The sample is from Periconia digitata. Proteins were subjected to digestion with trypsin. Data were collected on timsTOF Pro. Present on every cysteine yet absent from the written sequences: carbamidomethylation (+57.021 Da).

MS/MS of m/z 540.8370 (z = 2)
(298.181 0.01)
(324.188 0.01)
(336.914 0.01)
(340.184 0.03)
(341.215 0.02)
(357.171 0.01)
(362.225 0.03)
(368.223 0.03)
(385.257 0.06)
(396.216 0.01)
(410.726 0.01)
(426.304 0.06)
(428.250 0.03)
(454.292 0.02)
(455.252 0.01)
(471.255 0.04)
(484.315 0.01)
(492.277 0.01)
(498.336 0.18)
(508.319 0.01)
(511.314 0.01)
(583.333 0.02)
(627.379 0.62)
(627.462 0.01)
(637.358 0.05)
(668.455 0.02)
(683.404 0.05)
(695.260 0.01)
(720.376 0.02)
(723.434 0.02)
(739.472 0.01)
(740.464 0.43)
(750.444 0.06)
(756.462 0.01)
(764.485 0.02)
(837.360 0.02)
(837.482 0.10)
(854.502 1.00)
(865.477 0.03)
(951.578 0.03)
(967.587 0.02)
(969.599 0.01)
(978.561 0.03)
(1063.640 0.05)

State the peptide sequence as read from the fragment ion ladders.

A precursor at m/z 540.8370 with charge 2+ means a neutral mass of 1079.659 Da.

The y series is read from the C-terminus and starts from water plus a proton (19.018):
y 385.257: +366.239 = a gap of unknown composition
y 498.336: +113.079 = L/I
y 627.379: +129.043 = E
y 740.464: +113.085 = L/I
y 854.502: +114.038 = N
y 967.587: +113.085 = L/I
Between the last y ion and the whole peptide (MH+): 113.08 = L/I

The b ladder begins at 1.007 (a proton) and is read from the N-terminus:
b 341.215: +340.208 = a gap of unknown composition
b 583.333: +242.118 = a gap consistent with E + L/I, or K + N, or N + Q

Sequence with mass gaps: LLNLEL<gap 366.239>. L = Leu or Ile.

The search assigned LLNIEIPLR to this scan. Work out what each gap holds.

366.239 = PLR (calculated 366.238)
The whole peptide comes to 1079.670 Da, against 1079.659 measured.

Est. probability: 99%
Identified fragments: 324.188 b3-NH3, 340.184 internal EIP, 341.215 b3, 362.225 y6-NH3(2+), 368.223 y3-NH3, 385.257 y3, 498.336 y4, 583.333 b5, 627.379 y5, 723.434 y6-NH3, 740.464 y6, 837.482 y7-NH3, 854.502 y7, 967.587 y8